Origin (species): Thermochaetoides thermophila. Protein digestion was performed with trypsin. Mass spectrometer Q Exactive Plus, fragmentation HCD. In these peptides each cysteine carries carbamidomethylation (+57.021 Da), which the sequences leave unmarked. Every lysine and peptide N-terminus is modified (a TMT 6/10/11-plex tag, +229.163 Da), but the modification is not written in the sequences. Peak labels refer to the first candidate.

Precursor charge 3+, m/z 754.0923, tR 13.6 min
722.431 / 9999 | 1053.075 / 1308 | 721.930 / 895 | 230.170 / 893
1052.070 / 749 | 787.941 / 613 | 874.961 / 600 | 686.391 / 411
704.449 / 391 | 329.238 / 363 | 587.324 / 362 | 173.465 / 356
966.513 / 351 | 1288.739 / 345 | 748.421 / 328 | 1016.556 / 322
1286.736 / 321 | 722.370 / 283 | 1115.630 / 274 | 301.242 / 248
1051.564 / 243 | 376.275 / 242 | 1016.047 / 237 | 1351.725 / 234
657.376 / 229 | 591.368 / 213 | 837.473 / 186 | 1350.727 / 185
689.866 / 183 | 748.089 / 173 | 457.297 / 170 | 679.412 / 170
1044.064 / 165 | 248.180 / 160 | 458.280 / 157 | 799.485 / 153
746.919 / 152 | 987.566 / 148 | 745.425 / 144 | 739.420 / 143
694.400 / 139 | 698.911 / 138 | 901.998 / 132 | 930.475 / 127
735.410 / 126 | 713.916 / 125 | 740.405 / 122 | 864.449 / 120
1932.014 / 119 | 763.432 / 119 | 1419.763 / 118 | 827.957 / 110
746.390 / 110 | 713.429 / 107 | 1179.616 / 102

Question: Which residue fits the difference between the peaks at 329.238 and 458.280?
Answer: For a gap of 129.042, the match is glutamate (E), with residue mass 129.043.

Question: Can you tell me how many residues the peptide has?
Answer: 13 amino acid residues.

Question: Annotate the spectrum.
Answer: 376.275 y1 +K, 735.410 y4 +EET, 864.449 y5 +E, 739.420 y8(2+) +QQK, 787.941 y9(2+) +P, 837.473 y10(2+) +V, 901.998 y11(2+) +E, 1932.014 y12 +E, 966.513 y12(2+), 329.238 b1 +V, 458.280 b2 +E, 587.324 b3 +E, 686.391 b4 +V, 698.911 b8(2+), 763.432 b9(2+) +E, 827.957 b10(2+) +E, 301.242 a1, 748.089 prec-H2O(3+), 748.421 prec-NH3(3+), 230.170 tag ion

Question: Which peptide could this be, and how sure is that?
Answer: VEEVPQQKEEETK [99%]

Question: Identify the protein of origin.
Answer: Nascent polypeptide-associated complex subunit alpha (CTHT_0014480, G0S1Q9, Chaetomium thermophilum), residues 6 to 18.

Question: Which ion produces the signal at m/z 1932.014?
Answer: Peak m/z 1932.014 -> y12: the last 12 residues (EEVPQQKEEETK), charge 1+.